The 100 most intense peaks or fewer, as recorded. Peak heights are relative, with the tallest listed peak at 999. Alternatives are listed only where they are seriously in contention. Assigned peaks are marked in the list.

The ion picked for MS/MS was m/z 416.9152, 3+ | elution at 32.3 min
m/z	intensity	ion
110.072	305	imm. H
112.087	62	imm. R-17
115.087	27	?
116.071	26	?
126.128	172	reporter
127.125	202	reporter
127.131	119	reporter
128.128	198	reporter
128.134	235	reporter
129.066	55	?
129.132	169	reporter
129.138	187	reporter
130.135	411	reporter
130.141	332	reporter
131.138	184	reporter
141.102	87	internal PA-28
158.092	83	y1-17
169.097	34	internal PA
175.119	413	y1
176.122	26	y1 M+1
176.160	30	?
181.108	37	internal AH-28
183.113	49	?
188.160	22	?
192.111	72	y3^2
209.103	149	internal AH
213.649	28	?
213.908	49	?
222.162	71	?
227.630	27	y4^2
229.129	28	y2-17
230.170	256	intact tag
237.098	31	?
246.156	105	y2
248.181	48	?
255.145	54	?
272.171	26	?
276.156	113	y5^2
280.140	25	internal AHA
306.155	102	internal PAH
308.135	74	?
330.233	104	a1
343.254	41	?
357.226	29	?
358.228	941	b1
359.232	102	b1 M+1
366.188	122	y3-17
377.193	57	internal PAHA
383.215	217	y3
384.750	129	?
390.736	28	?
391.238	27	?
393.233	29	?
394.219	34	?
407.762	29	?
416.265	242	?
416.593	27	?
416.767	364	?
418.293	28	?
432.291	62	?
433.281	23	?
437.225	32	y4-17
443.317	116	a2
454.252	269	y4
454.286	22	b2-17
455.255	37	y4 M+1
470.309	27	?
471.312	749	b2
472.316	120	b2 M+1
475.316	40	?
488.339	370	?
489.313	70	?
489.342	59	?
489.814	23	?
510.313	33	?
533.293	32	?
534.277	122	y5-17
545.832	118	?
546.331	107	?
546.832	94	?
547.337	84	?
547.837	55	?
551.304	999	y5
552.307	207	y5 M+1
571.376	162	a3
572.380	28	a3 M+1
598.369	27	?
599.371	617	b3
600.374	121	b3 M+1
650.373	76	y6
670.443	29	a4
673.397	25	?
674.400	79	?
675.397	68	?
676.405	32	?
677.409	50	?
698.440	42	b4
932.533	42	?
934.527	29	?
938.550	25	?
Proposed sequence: (tmt)-QLQVPAHAR (confidence 99%)
Modifications: a TMT 6/10/11-plex tag on the N-terminus | Formula: C52[13C]4H94N17[15N]O14 | Error: -5.1 ppm | Matched intensity: 75% | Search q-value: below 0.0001 | Observed mass: 1247.724 Da

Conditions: Sample: Equus caballus. Sample details: strain: Warmblood; material: gluteus medius muscle; mixed groups: myofibrillar myopathy and control horses in one TMT10 set; extract: RIPA buffer protein extract, tryptic peptides. Digestion protease: trypsin. Recorded on Q Exactive HF.